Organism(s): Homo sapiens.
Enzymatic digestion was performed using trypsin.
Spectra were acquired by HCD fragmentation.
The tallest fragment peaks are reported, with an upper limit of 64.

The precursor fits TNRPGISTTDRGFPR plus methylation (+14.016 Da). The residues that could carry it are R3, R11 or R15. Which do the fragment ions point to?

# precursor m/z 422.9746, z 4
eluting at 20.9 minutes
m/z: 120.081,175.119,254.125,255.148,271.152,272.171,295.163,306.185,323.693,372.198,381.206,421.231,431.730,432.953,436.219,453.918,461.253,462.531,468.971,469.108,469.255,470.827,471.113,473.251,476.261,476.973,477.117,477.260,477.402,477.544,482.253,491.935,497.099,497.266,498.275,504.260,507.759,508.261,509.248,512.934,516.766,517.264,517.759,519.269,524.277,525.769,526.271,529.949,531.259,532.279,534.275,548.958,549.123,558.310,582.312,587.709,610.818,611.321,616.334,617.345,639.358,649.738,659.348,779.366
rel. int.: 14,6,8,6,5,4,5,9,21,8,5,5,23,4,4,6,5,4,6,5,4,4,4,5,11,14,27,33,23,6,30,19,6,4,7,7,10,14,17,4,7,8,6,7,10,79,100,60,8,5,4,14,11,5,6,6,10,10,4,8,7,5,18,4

The ion evidence from y1 at 175.119, y2 at 272.171 and y4 at 476.261 matches a modified R11 and not a modification on R15. When tested against y8++ at 482.253, y9++ at 525.769 and b5 at 526.271, the placement at R11 holds and the placement at R3 does not. The location is R11: TNRPGISTTDR[+14.0157]GFPR.

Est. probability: 99%
Annotation:
  120.081 immonium F
  175.119 y1
  255.148 y2-NH3
  271.152 int NR
  272.171 y2
  323.693 y5++
  372.198 b3
  381.206 y6++
  431.730 y7++
  469.255 b4
  476.261 y4
  482.253 y8++
  491.935 y13+++
  498.275 a5
  508.261 b5-H2O
  509.248 b5-NH3
  516.766 y9-H2O++
  517.264 y9-H2O++ iso1
  525.769 y9++
  526.271 b5
  529.949 y14+++
  582.312 y10++
  610.818 y11++
  611.321 y11++ iso1
  639.358 b6
  659.348 y12++